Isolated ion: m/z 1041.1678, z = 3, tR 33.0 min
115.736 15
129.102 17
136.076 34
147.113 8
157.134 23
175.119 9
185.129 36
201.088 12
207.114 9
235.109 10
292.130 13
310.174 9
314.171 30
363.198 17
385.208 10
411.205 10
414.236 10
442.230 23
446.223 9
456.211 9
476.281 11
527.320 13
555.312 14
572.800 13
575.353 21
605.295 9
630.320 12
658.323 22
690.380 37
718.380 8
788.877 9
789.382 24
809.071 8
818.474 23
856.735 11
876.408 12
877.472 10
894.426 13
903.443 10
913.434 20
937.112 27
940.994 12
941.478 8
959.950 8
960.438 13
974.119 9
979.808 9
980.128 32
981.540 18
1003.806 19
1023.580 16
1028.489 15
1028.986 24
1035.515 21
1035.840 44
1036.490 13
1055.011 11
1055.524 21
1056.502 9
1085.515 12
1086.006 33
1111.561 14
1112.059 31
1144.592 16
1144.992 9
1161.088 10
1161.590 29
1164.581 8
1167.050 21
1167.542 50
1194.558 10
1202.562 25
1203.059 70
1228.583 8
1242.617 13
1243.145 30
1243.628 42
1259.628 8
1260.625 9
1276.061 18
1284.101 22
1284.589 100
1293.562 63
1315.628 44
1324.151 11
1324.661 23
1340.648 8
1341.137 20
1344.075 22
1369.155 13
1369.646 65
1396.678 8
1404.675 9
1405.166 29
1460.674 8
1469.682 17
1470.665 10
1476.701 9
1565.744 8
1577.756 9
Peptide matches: {"LAEAGLYAYNHNLDTSEDYYKDVISTR": "99%"}
Modified residues: none; Calculated monoisotopic mass: 3120.4676 Da; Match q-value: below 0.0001; From protein: Biotin synthase (bioB, F0REQ6); Taxon: Cellulophaga lytica; Stretches of unproven order: L1-A2, N12-D14, T15-E17, S25-T26
Peaks accounted for: y(20)++ 13C = 1203.059, y(19)++ 13C = 1167.542, y(6) = 690.380, b(2) = 185.129, imm(Y) = 136.076, b(3) = 314.171, y(24)++ 13C = 1405.166, y(20)++ = 1202.562, y(17)++ 13C = 1028.986, a(2) = 157.134, y(7) = 818.474, b(5) = 442.230, y(21)++ = 1284.101, y(5) = 575.353, y(19)++ = 1167.050, y(8) = 981.540, y(3) = 363.198, y(9) = 1144.592, y(17)++ = 1028.489, b(6) = 555.312, y(10)-NH3 = 1242.617, a(6) = 527.320, y(9)++ = 572.800, y(15)-NH3++ = 894.426, y(23)++ = 1369.155, y(18)++ = 1085.515, y(10)++ = 630.320, y(4) = 476.281, b(4) = 385.208, a(5) = 414.236, y(24)++ = 1404.675, y(13)++ = 788.877, y(10) 13C = 1260.625, y(1) = 175.119, b(7) = 718.380, y(10) = 1259.628, y(16)++ = 959.950, y(22)++ = 1340.648, y(25)-NH3++ = 1460.674

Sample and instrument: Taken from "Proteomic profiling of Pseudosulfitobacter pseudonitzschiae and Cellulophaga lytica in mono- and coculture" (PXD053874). Species listed for the study: Cellulophaga lytica and Pseudosulfitobacter pseudonitzschiae. The sample: material: cells from agar colonies; medium: RMAR agar (1.2% agar). The digesting enzyme was trypsin. How were the spectra acquired? On Orbitrap Exploris 480, using HCD.